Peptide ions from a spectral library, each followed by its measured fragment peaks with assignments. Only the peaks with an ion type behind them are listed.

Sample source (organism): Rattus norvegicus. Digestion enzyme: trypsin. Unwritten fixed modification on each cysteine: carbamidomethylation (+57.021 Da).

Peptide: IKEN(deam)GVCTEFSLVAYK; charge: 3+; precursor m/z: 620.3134
(102.055,0.22) "imm E"
(120.081,0.77) "imm F"
(129.102,1.00) "y1-H2O"
(130.086,0.20) "y1-NH3"
(133.043,0.48) "imm C(cam)"
(136.076,0.26) "imm Y"
(147.113,0.39) "y1"
(171.113,0.05) "internal VA"
(173.129,0.11) "internal SL-CO"
(185.165,0.06) "internal LV-CO"
(201.123,0.14) "internal SL"
(203.103,0.08) "internal TE-CO"
(207.113,0.14) "internal FS-CO"
(213.160,0.07) "internal LV"
(231.098,0.13) "internal TE"
(234.091,0.06) "internal CT-CO"
(235.108,0.09) "internal FS"
(242.186,0.07) "b2"
(244.075,0.05) "internal CT-H2O"
(262.086,0.05) "internal CT"
(284.197,0.06) "internal LVA"
(292.166,0.04) "y2-H2O"
(300.192,0.14) "internal SLV"
(302.098,0.08) "internal EN(deam)G"
(310.176,0.41) "y2"
(330.181,0.14) "internal FSL-H2O"
(348.192,0.07) "internal FSL"
(353.218,0.06) "b3-H2O"
(355.160,0.11) "internal KEN(deam)-H2O"
(371.229,0.15) "b3"
(373.172,0.09) "internal KEN(deam)"
(381.213,0.44) "y3"
(391.128,0.05) "internal CTE"
(401.166,0.09) "internal EN(deam)GV"
(480.281,0.24) "y4"
(543.277,0.06) "b5"
(593.366,0.12) "y5"
(614.351,0.05) "a6"
(642.345,0.18) "b6"
(680.398,0.25) "y6"
(827.466,0.28) "y7"
(956.510,0.08) "y8"
(1057.559,0.06) "y9"
Posterior probability: 0.95